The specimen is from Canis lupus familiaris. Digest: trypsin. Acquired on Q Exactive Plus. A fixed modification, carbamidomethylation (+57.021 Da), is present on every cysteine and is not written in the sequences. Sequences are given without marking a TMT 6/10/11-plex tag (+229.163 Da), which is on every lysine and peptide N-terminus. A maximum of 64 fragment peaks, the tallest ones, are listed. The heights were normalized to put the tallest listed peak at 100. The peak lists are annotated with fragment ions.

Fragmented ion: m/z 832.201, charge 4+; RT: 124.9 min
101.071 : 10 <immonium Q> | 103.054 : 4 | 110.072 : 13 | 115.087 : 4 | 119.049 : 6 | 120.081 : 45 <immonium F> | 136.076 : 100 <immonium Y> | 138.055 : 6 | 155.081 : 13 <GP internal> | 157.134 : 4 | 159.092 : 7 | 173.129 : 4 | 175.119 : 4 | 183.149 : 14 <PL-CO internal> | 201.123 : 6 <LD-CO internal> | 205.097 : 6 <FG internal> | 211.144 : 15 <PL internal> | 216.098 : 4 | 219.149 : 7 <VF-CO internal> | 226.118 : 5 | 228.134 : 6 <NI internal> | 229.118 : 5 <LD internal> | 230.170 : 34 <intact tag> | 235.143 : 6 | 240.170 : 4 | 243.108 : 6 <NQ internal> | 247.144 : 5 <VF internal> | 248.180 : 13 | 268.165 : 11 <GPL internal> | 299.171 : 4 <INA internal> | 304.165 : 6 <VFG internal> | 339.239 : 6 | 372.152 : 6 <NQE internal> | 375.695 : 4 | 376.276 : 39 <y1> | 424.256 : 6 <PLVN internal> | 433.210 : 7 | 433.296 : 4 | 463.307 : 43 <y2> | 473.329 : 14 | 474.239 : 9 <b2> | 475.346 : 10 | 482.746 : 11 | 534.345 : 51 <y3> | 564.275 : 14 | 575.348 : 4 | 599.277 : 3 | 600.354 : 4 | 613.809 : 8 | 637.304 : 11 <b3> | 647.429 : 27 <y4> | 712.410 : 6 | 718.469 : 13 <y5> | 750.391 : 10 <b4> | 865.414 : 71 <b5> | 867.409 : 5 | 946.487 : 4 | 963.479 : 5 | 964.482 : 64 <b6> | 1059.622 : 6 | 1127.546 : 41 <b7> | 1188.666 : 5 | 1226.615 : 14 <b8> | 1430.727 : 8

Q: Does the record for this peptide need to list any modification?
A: None.

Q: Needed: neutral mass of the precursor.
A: From (m/z − 1.00728) × 4 we get 3324.775 Da.

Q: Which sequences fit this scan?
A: EDYLDVYVFGVGPLVNQENINALASK, confident

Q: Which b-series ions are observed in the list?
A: b2, b3, b4, b5, b6, b7 and b8.

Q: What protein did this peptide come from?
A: Complement factor B (CFB, A0A8C0RS56), residues 450 to 475.

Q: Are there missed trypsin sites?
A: No missed cleavages.